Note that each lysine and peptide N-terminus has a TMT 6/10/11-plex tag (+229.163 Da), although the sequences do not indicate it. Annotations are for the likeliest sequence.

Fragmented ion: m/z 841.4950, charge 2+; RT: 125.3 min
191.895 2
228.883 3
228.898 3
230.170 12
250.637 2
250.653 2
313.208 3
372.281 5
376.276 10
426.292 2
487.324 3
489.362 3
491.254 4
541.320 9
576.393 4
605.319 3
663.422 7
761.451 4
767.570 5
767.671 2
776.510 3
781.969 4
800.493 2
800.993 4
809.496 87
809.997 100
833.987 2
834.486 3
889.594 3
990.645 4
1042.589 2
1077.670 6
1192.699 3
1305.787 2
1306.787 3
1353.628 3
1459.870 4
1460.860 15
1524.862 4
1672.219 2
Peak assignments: 809.997: parent-CH4SO++ M+1, 809.496: parent-CH4SO++, 230.170: whole tag, 376.276: y1, 541.320: b3-CH4SO, 663.422: y4, 1077.670: y8, 576.393: y3, 990.645: y7, 1192.699: y9, 489.362: y2, 776.510: y5, 605.319: b3, 889.594: y6, 1306.787: y10 M+1, 1305.787: y10, 426.292: b2-CH4SO
Rank 1: M[+15.9949]IDSTLLSSIK (90%)
PTMs: oxidation on M1
Molecular formula: C68[13C]8H134N14[15N]2O23S
Monoisotopic mass: 1680.9738 Da
Mass error: +1.0 ppm
Explained intensity: 76%
Bond coverage: 10 of 10
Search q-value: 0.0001
From protein: Histidine kinase (CYJ91_08875, A0A0J6X2T5)
Location: 449-459
Species: Lacticaseibacillus rhamnosus
Precursor neutral mass: 1680.975 Da
Residues whose order the peaks leave open: none

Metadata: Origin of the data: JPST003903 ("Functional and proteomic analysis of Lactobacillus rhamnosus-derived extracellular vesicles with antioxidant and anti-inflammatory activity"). Sampled organism(s): Lacticaseibacillus rhamnosus. Conditions of this sample: strain: BS-Pro-8 (KCTC 15876BP); material: bacterial vesicles (extracellular vesicles and cell-derived vesicles, pooled); method: TMT 6-plex, nano-LC C18, Orbitrap Exploris 480; tmt channels: extracellular vesicles and cell-derived vesicles. Enzyme: trypsin. Fragmentation technique: HCD.